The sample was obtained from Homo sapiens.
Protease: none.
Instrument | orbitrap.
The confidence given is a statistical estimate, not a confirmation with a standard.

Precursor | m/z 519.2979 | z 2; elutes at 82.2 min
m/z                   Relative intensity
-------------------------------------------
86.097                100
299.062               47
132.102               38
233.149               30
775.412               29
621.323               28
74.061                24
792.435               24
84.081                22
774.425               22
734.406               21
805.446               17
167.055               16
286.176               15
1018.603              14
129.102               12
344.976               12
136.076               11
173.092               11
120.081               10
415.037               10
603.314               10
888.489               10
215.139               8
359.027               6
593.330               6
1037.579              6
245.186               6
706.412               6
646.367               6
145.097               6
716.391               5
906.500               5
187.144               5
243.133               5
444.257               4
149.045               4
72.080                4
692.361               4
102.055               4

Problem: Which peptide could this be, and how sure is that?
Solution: KYESIIATL, 0.99

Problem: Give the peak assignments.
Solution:
  86.097 L/I immonium
  132.102 y1
  233.149 y2
  621.323 b5
  74.061 T immonium
  84.081 K-NH3 immonium
  734.406 b6
  805.446 b7
  286.176 y3-H2O
  136.076 Y immonium
  173.092 AT internal
  603.314 b5-H2O
  888.489 b8-H2O
  215.139 y2-H2O
  593.330 a5
  706.412 a6
  145.097 AT-CO internal
  716.391 b6-H2O
  906.500 b8
  102.055 E immonium

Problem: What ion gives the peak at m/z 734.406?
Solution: The ion b6 gives the peak at m/z 734.406; it corresponds to the first 6 residues (KYESII), charge 1+.